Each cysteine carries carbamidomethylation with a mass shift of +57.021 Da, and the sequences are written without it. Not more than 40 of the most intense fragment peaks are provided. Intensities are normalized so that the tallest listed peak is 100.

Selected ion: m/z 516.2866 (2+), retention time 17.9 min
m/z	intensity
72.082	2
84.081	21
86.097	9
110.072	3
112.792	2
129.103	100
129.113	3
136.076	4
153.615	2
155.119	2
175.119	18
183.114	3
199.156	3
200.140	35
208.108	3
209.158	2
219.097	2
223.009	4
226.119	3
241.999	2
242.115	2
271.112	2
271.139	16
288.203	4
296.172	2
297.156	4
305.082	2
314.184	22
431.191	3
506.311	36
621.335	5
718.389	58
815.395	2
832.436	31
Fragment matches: y1 175.119; y2 288.203; y4 506.311; y5 621.335; y6 718.389; y7 832.436; b2 200.140; b3 314.184; b2-NH3 183.114; b3-H2O 296.172; b3-NH3 297.156; int PDAF 431.191; Imm-K-NH3 84.081; Imm-L/I 86.097; Imm-R 129.113
Peptide call: AKNPDAFLR (confident)
Monoisotopic mass: 1030.5560 Da
Precursor error: +2.6 ppm
Explained intensity: 62%
Backbone bonds with an ion: 6 of 8
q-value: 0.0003
Protein: CSN8/PSMD8/EIF3K domain-containing protein (SMACR_03534, A0A8S9A2V4)
Residues: 73-81
Protein's organism: Sordaria macrospora
Observed mass: 1030.559 Da
Order not fixed by the main ion series: A1-K2, A6-F7

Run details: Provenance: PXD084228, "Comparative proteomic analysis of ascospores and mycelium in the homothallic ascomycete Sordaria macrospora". Species of origin: Sordaria macrospora. Sample details: genotype: wild type; medium: SWG medium. Protein cleavage by trypsin. Which instrument and fragmentation? Q Exactive HF and HCD.